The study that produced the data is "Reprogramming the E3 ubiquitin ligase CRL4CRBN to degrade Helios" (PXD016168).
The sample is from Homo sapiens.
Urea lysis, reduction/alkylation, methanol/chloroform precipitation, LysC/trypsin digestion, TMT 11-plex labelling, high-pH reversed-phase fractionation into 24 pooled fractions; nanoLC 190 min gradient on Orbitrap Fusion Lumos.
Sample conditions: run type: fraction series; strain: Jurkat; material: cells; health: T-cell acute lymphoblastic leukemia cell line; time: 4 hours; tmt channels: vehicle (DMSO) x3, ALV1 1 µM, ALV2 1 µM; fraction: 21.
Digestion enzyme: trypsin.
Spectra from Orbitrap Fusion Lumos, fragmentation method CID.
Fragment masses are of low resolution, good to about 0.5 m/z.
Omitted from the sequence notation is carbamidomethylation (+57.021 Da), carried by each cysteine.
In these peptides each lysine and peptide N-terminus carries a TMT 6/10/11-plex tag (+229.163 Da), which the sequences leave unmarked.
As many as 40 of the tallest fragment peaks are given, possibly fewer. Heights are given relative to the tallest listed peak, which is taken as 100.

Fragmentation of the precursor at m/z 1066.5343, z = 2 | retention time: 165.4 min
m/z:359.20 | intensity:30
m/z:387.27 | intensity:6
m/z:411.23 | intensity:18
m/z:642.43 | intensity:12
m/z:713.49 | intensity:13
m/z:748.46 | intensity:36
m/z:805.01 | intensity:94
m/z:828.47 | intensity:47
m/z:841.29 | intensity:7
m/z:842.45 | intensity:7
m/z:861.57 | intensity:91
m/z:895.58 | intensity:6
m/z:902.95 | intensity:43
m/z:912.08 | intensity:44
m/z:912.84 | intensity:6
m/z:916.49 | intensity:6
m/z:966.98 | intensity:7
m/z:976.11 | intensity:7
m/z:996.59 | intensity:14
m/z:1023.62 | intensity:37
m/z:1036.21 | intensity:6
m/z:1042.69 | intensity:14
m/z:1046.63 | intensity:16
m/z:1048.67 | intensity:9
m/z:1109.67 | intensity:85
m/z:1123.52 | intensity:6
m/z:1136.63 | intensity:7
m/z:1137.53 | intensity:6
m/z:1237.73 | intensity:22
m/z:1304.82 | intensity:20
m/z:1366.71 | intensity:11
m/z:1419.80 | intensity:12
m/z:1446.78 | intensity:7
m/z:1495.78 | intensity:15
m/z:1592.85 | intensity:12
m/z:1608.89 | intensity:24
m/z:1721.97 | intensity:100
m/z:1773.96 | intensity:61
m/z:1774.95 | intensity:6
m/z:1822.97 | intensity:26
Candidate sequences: {"EPGEADPAIQEELITQY": "99%"}
Modified residues: only the fixed ones
Formula: C91[13C]4H147N20[15N]O34
Calculated mass: 2131.0524 Da
Matched intensity: 61%
Bond coverage: 12 of 16
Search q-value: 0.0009
Protein: Tubulin-specific chaperone D (TBCD, Q9BTW9)
Organism: Homo sapiens
Order not shown by the fragments: P2-E4, P7-A8, Q16-Y17
Fragment matches:
- 359.20: b1
- 411.23: y3
- 642.43: b4
- 713.49: b5
- 748.46: y6-H2O
- 828.47: b6
- 895.58: y7
- 996.59: b8
- 1023.62: y8
- 1109.67: b9
- 1136.63: y9
- 1137.53: y9+i
- 1237.73: b10
- 1304.82: y11
- 1366.71: b11
- 1419.80: y12
- 1495.78: b12
- 1608.89: b13
- 1721.97: b14
- 1773.96: y16
- 1774.95: y16+i
- 1822.97: b15